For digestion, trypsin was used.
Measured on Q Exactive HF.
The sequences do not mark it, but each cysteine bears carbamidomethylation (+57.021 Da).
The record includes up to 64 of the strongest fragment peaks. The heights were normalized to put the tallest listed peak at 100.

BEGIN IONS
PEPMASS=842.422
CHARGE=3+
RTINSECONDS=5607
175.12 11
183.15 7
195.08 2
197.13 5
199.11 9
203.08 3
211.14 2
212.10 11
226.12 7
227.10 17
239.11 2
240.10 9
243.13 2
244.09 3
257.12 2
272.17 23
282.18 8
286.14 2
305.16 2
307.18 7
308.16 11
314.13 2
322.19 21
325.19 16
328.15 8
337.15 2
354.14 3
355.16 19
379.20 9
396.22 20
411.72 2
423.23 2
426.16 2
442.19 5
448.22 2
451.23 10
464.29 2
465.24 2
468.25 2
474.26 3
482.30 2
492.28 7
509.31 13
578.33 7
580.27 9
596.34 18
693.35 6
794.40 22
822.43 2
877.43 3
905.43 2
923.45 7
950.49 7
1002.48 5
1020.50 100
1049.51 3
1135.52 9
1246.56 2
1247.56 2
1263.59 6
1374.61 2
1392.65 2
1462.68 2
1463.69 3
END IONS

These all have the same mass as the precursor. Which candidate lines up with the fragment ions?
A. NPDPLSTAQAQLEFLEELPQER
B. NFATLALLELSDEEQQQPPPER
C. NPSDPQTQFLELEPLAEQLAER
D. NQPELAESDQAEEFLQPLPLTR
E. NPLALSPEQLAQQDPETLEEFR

The answer is NPLALSPEQLAQQDPETLEEFR, option E.

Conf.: very strong, 99%
Fragment assignments: y8 = 1020.50; y6 = 794.40; y2 = 322.19; b4 = 396.22; PEQ internal = 355.16; b6 = 596.34; PE internal = 227.10; b3 = 325.19; b5 = 509.31; b2 = 212.10; y1 = 175.12; b3-NH3 = 308.16; y3 = 451.23; y4 = 580.27; b4-NH3 = 379.20; y9 = 1135.52; PE-CO internal = 199.11; PET internal = 328.15; PLA internal = 282.18; b3-H2O = 307.18; y3++ = 226.12; b6-H2O = 578.33; b5-NH3 = 492.28; b9 = 950.49; PL-CO internal = 183.15; y7 = 923.45; y10 = 1263.59; y5 = 693.35; SPEQ internal = 442.19; y8-H2O = 1002.48; y12 13C = 1463.69; QD internal = 244.09; y11-NH3 = 1374.61; b8 = 822.43; LE internal = 243.13; y7-H2O = 905.43; y10-NH3 13C = 1247.56; PLALS internal = 482.30; SPE internal = 314.13; y12 = 1462.68; PEQ-H2O internal = 337.15; y2-NH3 = 305.16; PEQL internal = 468.25; PL internal = 211.14; y10-NH3 = 1246.56; QQ internal = 257.12; b2-NH3 = 195.08